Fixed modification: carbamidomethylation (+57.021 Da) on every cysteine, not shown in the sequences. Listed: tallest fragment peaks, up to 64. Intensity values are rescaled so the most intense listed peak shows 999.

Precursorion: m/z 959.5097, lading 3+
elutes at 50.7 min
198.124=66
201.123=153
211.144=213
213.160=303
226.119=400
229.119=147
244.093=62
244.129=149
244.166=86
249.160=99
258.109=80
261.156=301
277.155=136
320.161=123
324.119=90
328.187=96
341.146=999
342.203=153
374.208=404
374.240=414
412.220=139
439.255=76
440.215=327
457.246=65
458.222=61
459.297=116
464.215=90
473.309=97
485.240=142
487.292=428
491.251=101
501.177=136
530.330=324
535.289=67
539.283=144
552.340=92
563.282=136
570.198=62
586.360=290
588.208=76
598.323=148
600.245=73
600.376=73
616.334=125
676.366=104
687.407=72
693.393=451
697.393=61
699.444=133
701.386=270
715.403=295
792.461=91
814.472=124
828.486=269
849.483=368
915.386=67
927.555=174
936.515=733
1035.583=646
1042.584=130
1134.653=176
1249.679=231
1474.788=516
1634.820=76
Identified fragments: {"261.156": "y_2 +NK", "374.240": "y_3 +L", "473.309": "y_4 +V", "530.330": "y_5 +G", "693.393": "y_6 +Y", "792.461": "y_7 +V", "849.483": "y_8 +G", "936.515": "y_9 +S", "1035.583": "y_10 +V", "1134.653": "y_11 +V", "1249.679": "y_12 +D", "1474.788": "y_14 +PQ", "1634.820": "y_15 +C", "213.160": "b_2 +LV", "342.203": "b_3 +E", "439.255": "b_4 +P", "552.340": "b_5 +I", "715.403": "b_6 +Y", "828.486": "b_7 +L", "927.555": "b_8 +V", "1042.584": "b_9 +D", "244.129": "y_2-NH3", "676.366": "y_6-NH3", "616.334": "y_12-H2O²⁺", "697.393": "b_6-H2O", "687.407": "a_6", "198.124": "internal PQ-CO", "201.123": "internal IS", "211.144": "internal PI", "226.119": "internal PQ", "229.119": "internal VE", "244.093": "internal QD", "249.160": "internal IY-CO", "277.155": "internal IY", "320.161": "internal GVY", "328.187": "internal LVD", "341.146": "internal PQD", "374.208": "internal PIY", "440.215": "internal PQDV", "487.292": "internal PIYL", "491.251": "internal YLVD", "501.177": "internal CPQD", "539.283": "internal PQDVV", "586.360": "internal PIYLV", "701.386": "internal PIYLVD"}
Sequences that fit:
1. LVEPIYLVDISCPQDVVSGVYGVLNK (almost certain, 99%)
Elemental formula: C131H210N30O40S
Error: +1.1 ppm
Share of listed intensity explained: 86%
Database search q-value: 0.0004
Taxon: Plasmodium falciparum

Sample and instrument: The sample was prepared from Plasmodium falciparum 3D7. Sample details: strain: 3D7; genotype: PfMed31 HA-tagged; treatment: bait: PfMed31-HA. The digest was prepared with trypsin. Data were collected on Q Exactive.